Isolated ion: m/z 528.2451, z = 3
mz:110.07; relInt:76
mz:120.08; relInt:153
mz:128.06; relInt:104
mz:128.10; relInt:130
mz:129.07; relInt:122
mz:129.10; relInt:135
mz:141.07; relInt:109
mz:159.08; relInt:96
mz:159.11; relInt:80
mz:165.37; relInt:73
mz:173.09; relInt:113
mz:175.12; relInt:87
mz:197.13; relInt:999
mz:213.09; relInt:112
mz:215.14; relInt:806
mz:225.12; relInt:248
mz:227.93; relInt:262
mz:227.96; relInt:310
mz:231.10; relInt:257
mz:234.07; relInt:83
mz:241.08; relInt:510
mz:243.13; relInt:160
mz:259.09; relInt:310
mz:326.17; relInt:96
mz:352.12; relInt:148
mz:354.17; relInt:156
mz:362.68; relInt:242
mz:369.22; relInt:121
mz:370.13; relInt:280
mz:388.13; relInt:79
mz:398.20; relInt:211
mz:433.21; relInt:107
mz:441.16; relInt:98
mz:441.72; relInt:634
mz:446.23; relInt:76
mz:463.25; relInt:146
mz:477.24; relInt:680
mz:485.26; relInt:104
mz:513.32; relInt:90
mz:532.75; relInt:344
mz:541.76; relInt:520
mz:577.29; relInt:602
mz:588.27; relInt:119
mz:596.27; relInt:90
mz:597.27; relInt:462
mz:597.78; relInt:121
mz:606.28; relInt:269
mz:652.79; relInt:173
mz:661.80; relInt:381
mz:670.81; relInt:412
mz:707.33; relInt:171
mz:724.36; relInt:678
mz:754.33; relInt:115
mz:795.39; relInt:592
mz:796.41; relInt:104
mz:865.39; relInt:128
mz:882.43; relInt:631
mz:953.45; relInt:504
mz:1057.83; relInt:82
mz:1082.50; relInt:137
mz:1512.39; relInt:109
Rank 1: ELEEEASAFNC(+57.02)RK
ID confidence: almost certain, 99%
PTMs: carbamidomethylation on C11
Intensity explained: 72%
Cleavages seen: 9 of 12
Measured neutral mass: 1581.713 Da
Residues whose order the peaks leave open: E1-L2, C11-K13
Fragment assignments:
a2+ 215.14
y8++ 477.24
y5+ 724.36
y7++ 441.72
y7+ 882.43
y4+ 577.29
y6+ 795.39
y9++ 541.76
internal EE-H2O 241.08
y8+ 953.45
y10-H2O++ 597.27
y11++ 670.81
y11-H2O++ 661.80
y9-H2O++ 532.75
internal EE 259.09
internal EEE-H2O 370.13
y10++ 606.28
internal EE-CO 231.10
b2-H2O+ 225.12
y5++ 362.68
y6++ 398.20
y5-NH3+ 707.33
b2+ 243.13
b3-H2O+ 354.17
imm F 120.08
y3+ 463.25
y9+ 1082.50
y1-H2O+ 129.10
y7-NH3+ 865.39
internal AS-H2O 141.07
internal AS 159.08
internal EEE 388.13

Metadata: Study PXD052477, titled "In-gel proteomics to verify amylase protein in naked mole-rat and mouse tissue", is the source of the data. The study's record names Mus musculus and Heterocephalus glaber. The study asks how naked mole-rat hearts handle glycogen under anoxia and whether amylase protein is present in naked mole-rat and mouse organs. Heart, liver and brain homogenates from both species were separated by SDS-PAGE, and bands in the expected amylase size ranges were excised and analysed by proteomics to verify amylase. Recorded for this sample: extract: in-gel tryptic digest. The proteins had been digested by trypsin. MS instrument: Orbitrap Exploris 480 | fragmentation: HCD.